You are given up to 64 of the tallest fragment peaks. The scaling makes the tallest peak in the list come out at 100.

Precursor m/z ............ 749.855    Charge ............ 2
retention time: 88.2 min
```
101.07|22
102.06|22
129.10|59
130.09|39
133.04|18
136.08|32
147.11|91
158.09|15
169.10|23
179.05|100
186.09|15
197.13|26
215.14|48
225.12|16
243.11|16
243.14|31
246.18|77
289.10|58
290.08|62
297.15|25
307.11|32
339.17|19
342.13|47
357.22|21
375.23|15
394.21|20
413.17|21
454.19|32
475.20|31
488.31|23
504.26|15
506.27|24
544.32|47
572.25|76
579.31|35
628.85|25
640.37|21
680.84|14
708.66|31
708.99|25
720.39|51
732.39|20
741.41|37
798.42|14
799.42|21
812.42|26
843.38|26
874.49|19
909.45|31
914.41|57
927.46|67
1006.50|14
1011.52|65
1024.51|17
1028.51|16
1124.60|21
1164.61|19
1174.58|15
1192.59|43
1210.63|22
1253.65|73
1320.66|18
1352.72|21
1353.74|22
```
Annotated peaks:
| m/z | ion |
|---|---|
| 179.05 | y1 |
| 307.11 | y2 |
| 475.20 | y4 |
| 572.25 | y5 |
| 843.38 | y7 |
| 914.41 | y8 |
| 243.14 | b2 |
| 812.42 | b7 |
| 927.46 | b8 |
| 1024.51 | b9 |
| 1192.59 | b11 |
| 1320.66 | b12 |
| 289.10 | y2-H2O |
| 290.08 | y2-NH3 |
| 225.12 | b2-H2O |
| 339.17 | b3-H2O |
| 454.19 | b4-H2O |
| 909.45 | b8-H2O |
| 1006.50 | b9-H2O |
| 1174.58 | b11-H2O |
| 102.06 | a1 |
| 215.14 | a2 |
| 1164.61 | a11 |
| 297.15 | internal PAQ |
| 394.21 | internal PPAQ |
| 101.07 | Q immonium |
| 133.04 | C(cam) immonium |
Call: ELNDLARDPPAQC(cam) [confident]
Mods: carbamidomethylation on C13
Chemical formula: C61H99N19O23S
Share of listed intensity explained: 45%
Cleavages seen: 8 of 12
Protein: Ubiquitin-conjugating enzyme E2 D2 (UBE2D2, P62837)
Residues: 9-21
Protein's organism: Homo sapiens
Precursor neutral mass: 1497.695 Da
Order not shown by the fragments: E1-L2, N3-L5, P10-A11

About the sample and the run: Species of origin: Homo sapiens. Sample details: material: colorectal tissue, microdissected cells (FFPE); clinical group: cancer. Note that fragmentation was by HCD.